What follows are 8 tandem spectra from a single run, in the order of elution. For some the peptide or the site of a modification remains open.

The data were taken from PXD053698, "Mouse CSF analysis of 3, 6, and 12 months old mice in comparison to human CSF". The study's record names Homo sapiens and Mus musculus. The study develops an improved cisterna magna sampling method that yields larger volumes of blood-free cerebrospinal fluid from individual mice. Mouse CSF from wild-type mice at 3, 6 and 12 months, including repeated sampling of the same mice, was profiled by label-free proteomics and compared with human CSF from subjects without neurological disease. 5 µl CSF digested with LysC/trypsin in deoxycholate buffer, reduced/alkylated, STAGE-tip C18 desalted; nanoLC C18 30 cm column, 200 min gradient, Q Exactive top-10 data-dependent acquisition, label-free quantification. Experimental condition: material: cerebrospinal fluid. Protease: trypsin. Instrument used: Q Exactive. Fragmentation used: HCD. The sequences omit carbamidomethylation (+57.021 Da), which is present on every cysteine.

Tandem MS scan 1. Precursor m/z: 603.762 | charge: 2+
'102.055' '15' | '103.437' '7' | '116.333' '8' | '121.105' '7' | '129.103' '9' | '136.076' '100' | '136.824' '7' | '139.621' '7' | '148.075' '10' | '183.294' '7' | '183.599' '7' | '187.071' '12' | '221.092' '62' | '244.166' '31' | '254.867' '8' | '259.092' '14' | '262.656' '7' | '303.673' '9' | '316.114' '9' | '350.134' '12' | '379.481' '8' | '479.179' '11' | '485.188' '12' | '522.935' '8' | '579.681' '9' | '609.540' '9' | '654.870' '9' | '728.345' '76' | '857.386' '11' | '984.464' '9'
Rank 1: YGEEPEEEPK (prob. 0.90)
Molecular formula: C52H75N11O22 | Calculated mass: 1205.5088 Da
Explained peaks: 244.166 -> y2; 728.345 -> y6; 857.386 -> y7; 221.092 -> b2; 350.134 -> b3; 479.179 -> b4; 129.103 -> y1-H2O; 187.071 -> internal-GE; 259.092 -> internal-EE; 316.114 -> internal-GEE; 485.188 -> internal-EEPE; 102.055 -> immonium E; 136.076 -> immonium Y

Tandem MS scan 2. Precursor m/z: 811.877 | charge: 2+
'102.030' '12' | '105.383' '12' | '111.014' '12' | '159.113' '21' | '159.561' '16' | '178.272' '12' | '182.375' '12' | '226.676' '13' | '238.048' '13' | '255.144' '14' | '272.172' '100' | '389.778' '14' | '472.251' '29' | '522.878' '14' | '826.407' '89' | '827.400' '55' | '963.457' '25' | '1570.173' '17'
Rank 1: SVTDQEHPAADAEPR (prob. 0.90)
Molecular formula: C66H103N21O27 | Calculated mass: 1621.7332 Da
Explained peaks: 272.172 -> y2; 472.251 -> y4; 826.407 -> y8; 963.457 -> y9; 255.144 -> y2-NH3; 159.113 -> a2

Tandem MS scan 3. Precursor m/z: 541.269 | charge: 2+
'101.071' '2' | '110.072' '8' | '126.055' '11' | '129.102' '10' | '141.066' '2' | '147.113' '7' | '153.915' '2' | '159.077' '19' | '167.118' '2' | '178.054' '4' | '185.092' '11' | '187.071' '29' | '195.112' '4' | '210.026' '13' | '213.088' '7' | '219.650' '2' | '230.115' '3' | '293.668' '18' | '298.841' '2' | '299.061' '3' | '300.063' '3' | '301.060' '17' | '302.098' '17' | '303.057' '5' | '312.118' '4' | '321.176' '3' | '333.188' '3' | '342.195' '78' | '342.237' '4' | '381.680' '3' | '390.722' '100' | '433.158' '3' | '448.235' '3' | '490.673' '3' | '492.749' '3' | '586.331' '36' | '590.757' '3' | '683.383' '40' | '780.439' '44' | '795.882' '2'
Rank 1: DADPPPGVASR (prob. 0.99)
Molecular formula: C45H72N14O17 | Calculated mass: 1080.5200 Da
Explained peaks: 333.188 -> y3; 586.331 -> y6; 293.668 -> y6²⁺; 683.383 -> y7; 342.195 -> y7²⁺; 780.439 -> y8; 390.722 -> y8²⁺; 448.235 -> y9²⁺; 187.071 -> b2; 302.098 -> b3; 159.077 -> a2; 167.118 -> internal-PP-CO; 185.092 -> internal-DP-CO; 195.112 -> internal-PP; 213.088 -> internal-DP

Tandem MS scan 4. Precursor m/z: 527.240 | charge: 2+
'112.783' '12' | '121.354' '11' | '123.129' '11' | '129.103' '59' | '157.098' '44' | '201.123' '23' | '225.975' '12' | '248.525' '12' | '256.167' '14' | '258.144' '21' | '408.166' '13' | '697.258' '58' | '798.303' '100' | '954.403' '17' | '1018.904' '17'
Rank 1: VGVTGSMCDK (prob. 0.90)
Molecular formula: C41H72N12O16S2 | Calculated mass: 1052.4631 Da
Explained peaks: 697.258 -> y6; 798.303 -> y7; 954.403 -> y9; 157.098 -> b2; 256.167 -> b3; 129.103 -> a2; 201.123 -> internal-VT; 258.144 -> internal-GVT

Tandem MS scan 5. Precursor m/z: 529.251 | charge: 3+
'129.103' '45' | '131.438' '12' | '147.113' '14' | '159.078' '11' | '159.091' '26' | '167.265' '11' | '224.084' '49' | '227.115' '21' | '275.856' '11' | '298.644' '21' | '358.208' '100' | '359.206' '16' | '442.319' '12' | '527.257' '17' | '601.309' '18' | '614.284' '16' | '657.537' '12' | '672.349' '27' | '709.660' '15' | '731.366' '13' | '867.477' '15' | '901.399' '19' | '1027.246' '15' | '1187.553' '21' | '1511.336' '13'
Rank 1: SRPGESAGGDAGWPNK (prob. 0.90)
Molecular formula: C66H100N22O24 | Calculated mass: 1584.7281 Da
Explained peaks: 147.113 -> y1; 358.208 -> y3; 601.309 -> y5; 672.349 -> y6; 901.399 -> y9; 527.257 -> b5; 614.284 -> b6; 129.103 -> y1-H2O; 227.115 -> b2-NH3; 298.644 -> b6-H2O²⁺; 159.078 -> internal-SA; 159.091 -> immonium W

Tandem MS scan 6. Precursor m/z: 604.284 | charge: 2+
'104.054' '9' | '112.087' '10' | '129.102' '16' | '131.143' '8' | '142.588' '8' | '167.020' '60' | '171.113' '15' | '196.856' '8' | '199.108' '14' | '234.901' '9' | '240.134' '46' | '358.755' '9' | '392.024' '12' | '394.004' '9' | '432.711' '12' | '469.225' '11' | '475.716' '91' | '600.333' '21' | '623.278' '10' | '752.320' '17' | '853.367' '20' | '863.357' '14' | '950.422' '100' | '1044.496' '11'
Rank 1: GTVPTEMSTER (prob. 0.90)
Molecular formula: C48H82N14O20S | Calculated mass: 1206.5551 Da
Explained peaks: 623.278 -> y5; 752.320 -> y6; 853.367 -> y7; 950.422 -> y8; 475.716 -> y8²⁺; 240.134 -> b3-H2O; 171.113 -> internal-PT-CO; 199.108 -> internal-PT; 104.054 -> immonium M; 112.087 -> immonium R-NH3

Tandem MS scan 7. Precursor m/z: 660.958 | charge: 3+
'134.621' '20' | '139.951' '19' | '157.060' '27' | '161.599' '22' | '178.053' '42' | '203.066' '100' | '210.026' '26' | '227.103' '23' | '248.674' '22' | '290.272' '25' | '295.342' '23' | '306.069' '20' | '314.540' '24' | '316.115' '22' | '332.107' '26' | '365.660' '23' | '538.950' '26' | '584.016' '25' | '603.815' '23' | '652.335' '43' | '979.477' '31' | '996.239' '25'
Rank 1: SDEADCPEVTGEARPYGK (prob. 0.60)
Explained peaks: 603.815 -> y11²⁺; 652.335 -> y12²⁺; 203.066 -> b2; 332.107 -> b3; 316.115 -> internal-DEA

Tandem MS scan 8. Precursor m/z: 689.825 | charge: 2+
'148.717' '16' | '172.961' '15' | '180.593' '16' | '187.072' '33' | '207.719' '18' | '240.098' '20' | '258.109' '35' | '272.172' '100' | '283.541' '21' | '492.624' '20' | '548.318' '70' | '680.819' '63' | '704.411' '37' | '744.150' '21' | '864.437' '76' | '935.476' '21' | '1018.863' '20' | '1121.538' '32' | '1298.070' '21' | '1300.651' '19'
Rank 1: QEGEACGVYIPR (prob. 0.99)
Molecular formula: C58H91N17O20S | Calculated mass: 1377.6347 Da
Explained peaks: 272.172 -> y2; 548.318 -> y4; 704.411 -> y6; 864.437 -> y7; 935.476 -> y8; 1121.538 -> y10; 258.109 -> b2; 240.098 -> b2-H2O; 680.819 -> precursor-H2O²⁺; 187.072 -> internal-EG